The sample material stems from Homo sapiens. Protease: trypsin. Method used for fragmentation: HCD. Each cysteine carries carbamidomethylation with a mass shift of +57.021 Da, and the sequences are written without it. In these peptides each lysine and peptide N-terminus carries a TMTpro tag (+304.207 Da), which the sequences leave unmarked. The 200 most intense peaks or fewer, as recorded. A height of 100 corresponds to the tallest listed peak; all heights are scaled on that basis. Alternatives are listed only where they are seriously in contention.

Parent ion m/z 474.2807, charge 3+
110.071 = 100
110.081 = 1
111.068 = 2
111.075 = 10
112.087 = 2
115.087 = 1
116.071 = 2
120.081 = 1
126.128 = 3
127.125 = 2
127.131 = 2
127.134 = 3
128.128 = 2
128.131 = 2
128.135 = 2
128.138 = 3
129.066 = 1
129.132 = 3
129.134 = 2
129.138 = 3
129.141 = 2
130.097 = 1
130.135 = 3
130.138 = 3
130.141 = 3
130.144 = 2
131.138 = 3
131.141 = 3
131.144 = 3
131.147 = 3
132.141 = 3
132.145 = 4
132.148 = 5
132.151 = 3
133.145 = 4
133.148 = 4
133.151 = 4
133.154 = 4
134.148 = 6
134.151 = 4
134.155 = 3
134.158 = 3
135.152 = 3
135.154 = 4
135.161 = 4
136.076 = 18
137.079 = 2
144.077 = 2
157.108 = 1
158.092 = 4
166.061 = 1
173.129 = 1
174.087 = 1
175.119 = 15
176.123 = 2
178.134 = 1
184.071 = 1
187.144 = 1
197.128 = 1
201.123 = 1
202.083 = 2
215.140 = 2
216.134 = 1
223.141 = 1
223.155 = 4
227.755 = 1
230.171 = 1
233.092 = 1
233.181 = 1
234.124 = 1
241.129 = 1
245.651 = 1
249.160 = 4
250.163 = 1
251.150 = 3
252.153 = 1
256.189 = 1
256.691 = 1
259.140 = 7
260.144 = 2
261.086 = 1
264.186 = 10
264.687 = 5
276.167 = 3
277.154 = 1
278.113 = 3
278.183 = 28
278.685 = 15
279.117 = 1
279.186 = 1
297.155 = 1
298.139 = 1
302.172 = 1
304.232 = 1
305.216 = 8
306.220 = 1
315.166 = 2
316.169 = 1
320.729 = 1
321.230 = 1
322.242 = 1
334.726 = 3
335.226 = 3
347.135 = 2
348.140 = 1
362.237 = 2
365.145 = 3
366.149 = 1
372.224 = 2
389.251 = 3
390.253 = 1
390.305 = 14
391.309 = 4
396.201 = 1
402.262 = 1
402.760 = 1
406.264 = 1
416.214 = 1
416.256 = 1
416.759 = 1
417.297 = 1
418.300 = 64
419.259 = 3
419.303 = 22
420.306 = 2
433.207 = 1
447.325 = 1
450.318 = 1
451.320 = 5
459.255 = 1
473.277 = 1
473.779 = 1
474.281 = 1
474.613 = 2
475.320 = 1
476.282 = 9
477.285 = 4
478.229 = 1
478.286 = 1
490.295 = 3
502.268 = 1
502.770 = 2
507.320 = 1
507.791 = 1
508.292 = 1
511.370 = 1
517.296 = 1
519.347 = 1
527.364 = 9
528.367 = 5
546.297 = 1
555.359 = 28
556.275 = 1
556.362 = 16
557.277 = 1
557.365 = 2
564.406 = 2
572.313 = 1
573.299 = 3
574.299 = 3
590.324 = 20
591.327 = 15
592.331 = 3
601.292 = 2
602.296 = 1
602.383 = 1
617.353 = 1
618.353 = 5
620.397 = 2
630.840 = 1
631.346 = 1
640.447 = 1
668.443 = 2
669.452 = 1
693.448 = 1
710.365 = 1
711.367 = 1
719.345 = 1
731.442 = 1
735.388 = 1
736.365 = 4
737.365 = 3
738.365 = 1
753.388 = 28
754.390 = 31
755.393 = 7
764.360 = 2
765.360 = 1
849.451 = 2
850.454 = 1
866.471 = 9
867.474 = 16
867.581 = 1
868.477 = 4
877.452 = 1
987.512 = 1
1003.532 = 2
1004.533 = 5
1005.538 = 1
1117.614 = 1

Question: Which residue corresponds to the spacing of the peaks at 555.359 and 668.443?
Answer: The peaks are 113.084 apart, matching leucine or isoleucine (L/I) with residue mass 113.084.

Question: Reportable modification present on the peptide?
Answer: Negative.

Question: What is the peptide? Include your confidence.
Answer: LHLYNSLTR (prob. 0.99)

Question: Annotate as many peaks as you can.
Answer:
110.071 → imm(H)
111.075 → imm(H) iso1
112.087 → imm(R-NH3)
126.128 → reporter
127.125 → reporter
127.131 → reporter
127.134 → reporter
128.128 → reporter
128.131 → reporter
128.135 → reporter
128.138 → reporter
129.132 → reporter
129.134 → reporter
129.138 → reporter
129.141 → reporter
130.135 → reporter
130.138 → reporter
130.141 → reporter
130.144 → reporter
131.138 → reporter
131.141 → reporter
131.144 → reporter
131.147 → reporter
132.141 → reporter
132.145 → reporter
132.148 → reporter
132.151 → reporter
133.145 → reporter
133.148 → reporter
133.151 → reporter
133.154 → reporter
134.148 → reporter
134.151 → reporter
134.155 → reporter
134.158 → reporter
135.152 → reporter
135.154 → reporter
135.161 → reporter
136.076 → imm(Y)
137.079 → imm(Y) iso1
157.108 → y_1-H2O+
158.092 → y_1-NH3+
173.129 → int SL-CO
174.087 → int NS-CO
175.119 → y_1+
176.123 → y_1+ iso1
184.071 → int NS-H2O
187.144 → int LT-CO
197.128 → int LT-H2O
201.123 → int SL
202.083 → int NS
215.140 → int LT
223.155 → int HL-CO
249.160 → int LY-CO
250.163 → int LY-CO iso1
251.150 → int HL
252.153 → int HL iso1
259.140 → y_2-NH3+
260.144 → y_2-NH3+ iso1
276.167 → y_2+
277.154 → int LY
278.113 → int YN
278.183 → b_2++
278.685 → b_2++ iso1
279.117 → int YN iso1
279.186 → b_2++ iso2
297.155 → int NSL-H2O
302.172 → int SLT
305.216 → tag ion
306.220 → tag ion iso1
315.166 → int NSL
316.169 → int NSL iso1
334.726 → b_3++
335.226 → b_3++ iso1
347.135 → int YNS-H2O
348.140 → int YNS-H2O iso1
365.145 → int YNS
366.149 → int YNS iso1
372.224 → y_3-NH3+
389.251 → y_3+
390.253 → y_3+ iso1
390.305 → a_1+
391.309 → a_1+ iso1
416.214 → int NSLT
416.256 → b_4++
418.300 → b_1+
419.303 → b_1+ iso1
420.306 → b_1+ iso2
459.255 → y_4-NH3+
474.281 → p+++
474.613 → p+++ iso1
476.282 → y_4+
477.285 → y_4+ iso1
478.229 → int LYNS
478.286 → y_4+ iso2
502.268 → y_8++
507.791 → b_6-H2O++
508.292 → b_6-H2O++ iso1
527.364 → a_2+
528.367 → a_2+ iso1
555.359 → b_2+
556.362 → b_2+ iso1
557.365 → b_2+ iso2
572.313 → y_5-H2O+
573.299 → y_5-NH3+
574.299 → y_5-NH3+ iso1
590.324 → y_5+
591.327 → y_5+ iso1
592.331 → y_5+ iso2
640.447 → a_3+
668.443 → b_3+
669.452 → b_3+ iso1
735.388 → y_6-H2O+
736.365 → y_6-NH3+
737.365 → y_6-NH3+ iso1
738.365 → y_6-NH3+ iso2
753.388 → y_6+
849.451 → y_7-NH3+
850.454 → y_7-NH3+ iso1
866.471 → y_7+
1003.532 → y_8+

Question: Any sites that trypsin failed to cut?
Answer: Zero missed sites.

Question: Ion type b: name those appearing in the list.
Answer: b1, b2, b3 and b4.